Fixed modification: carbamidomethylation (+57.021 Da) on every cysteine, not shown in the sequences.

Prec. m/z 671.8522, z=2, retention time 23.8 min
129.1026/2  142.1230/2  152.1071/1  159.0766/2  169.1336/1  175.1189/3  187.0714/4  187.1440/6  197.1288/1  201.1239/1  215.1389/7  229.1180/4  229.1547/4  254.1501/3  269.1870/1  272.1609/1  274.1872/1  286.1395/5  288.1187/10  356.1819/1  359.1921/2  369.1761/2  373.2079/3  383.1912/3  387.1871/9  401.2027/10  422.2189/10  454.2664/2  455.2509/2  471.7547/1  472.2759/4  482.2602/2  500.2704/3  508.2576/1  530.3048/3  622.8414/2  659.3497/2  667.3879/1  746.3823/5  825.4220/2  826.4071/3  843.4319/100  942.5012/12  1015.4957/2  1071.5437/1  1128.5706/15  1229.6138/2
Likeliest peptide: LTGEVPSEQQVR
Conf.: secure, 99%
PTMs: none | Molecular formula: C56H95N17O21 | Intensity explained: 90% | Cleavages seen: 10 of 11 | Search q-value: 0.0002 | Peptide ends: one end was not made by the enzyme | Residues whose order the peaks leave open: none
Interpreted peaks:
y7: 843.43
y10: 1128.57
y8: 942.50
int. TGE: 288.12
b4: 401.20
y7++: 422.22
int. TGEV: 387.19
b2: 215.14
a2: 187.14
int. GEV: 286.14
y6: 746.38
int. EV: 229.12
a5: 472.28
int. GE: 187.07
a4: 373.21
b3-H2O: 254.15
y4: 530.30
b4-H2O: 383.19
y1: 175.12
b5: 500.27
y7-NH3: 826.41
b5-H2O: 482.26
int. TG: 159.08
y7-H2O: 825.42
y5: 659.35
y11: 1229.61
y9: 1071.54
y8++: 471.75
int. EV-CO: 201.12
b2-H2O: 197.13
b3: 272.16
y2: 274.19

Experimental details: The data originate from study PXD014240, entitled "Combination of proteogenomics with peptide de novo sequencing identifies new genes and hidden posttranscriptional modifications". Organism: Sordaria macrospora. Recorded for this sample: strain: R19027 (wild type); genotype: wild type; genome: PRJNA391581; material: mycelium; time: 7 days; medium: BMM liquid medium; method: trypsin digestion, pH 8. For digestion, trypsin was used.